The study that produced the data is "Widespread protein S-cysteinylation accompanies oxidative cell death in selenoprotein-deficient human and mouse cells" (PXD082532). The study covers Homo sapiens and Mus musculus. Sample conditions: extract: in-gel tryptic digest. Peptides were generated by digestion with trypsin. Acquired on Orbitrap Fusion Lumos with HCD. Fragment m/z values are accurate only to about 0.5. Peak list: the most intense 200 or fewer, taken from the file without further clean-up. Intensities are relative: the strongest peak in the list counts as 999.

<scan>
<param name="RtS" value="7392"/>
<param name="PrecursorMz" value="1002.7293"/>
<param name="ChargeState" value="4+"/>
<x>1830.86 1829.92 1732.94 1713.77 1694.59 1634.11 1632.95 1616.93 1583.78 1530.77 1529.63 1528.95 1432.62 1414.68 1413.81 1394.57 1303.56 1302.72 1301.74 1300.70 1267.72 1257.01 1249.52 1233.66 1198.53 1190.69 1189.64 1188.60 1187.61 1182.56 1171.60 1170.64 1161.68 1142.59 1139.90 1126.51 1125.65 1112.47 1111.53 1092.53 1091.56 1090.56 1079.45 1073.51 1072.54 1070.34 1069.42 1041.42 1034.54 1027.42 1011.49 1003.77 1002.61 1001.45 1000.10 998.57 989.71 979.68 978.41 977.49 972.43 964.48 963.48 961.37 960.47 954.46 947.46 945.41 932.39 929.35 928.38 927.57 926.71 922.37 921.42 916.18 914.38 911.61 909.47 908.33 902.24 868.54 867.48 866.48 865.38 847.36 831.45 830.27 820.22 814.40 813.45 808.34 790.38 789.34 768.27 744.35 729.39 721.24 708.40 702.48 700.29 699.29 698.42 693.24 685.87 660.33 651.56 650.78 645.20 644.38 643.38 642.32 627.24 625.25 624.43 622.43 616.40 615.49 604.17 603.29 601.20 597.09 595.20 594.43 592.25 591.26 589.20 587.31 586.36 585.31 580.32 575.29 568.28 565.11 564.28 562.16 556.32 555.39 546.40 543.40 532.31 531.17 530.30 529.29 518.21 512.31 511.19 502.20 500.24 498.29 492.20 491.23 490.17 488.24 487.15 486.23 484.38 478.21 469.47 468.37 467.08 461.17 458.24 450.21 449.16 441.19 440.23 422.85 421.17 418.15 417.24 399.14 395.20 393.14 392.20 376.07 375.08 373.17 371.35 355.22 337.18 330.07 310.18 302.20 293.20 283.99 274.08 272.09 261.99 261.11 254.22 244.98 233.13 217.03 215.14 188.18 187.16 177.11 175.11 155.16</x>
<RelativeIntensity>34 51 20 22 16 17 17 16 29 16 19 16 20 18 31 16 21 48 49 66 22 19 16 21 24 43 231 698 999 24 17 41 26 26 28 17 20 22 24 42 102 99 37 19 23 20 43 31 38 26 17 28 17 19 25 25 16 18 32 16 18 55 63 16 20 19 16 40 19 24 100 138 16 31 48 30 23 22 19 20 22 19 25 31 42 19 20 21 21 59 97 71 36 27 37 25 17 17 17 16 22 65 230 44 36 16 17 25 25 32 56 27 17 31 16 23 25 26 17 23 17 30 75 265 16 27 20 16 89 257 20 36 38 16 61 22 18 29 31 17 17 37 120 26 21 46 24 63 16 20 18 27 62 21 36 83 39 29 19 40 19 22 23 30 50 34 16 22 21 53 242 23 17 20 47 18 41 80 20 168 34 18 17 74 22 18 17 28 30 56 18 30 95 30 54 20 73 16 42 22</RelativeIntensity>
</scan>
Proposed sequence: TLSAISSSTDPTSYDGFGPFM[+15.9949]PGFDIIPYNDLPALER
Reliability: very strong
Molecular formula: C181H267N41O60S; Calculated monoisotopic mass: 4006.8823 Da; Mass error: +1.5 ppm; Matched intensity: 48%; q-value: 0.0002; Precursor neutral mass: 4006.888 Da; Residues whose order the peaks leave open: T1-L2, S6-D10, P11-T12, S13-G16, F17-M21, P22-D25, P33-A34, L35-E36
Peaks accounted for:
- y10, 1187.61
- y10 iso1, 1188.60
- y10^2, 594.43
- y5, 585.31
- y3, 417.24
- y6, 698.42
- b4-H2O, 355.22
- y8, 927.57
- y8 iso1, 928.38
- y9, 1090.56
- y7, 813.45
- y5 iso1, 586.36
- b5, 486.23
- b4, 373.17
- b3, 302.20
- y11, 1300.70
- y6 iso1, 699.29
- b10, 963.48
- y7 iso1, 814.40
- b2, 215.14
- y3 iso1, 418.15
- y16, 1829.92
- y11 iso1, 1301.74
- y1, 175.11
- b10-H2O, 945.41
- y5-NH3, 568.28
- b5 iso1, 487.15
- y16 iso1, 1830.86
- y12, 1413.81
- b16, 1583.78
- b7-H2O, 642.32
- b12, 1161.68
- y9-H2O, 1072.54
- y9-H2O iso1, 1073.51
- y12 iso1, 1414.68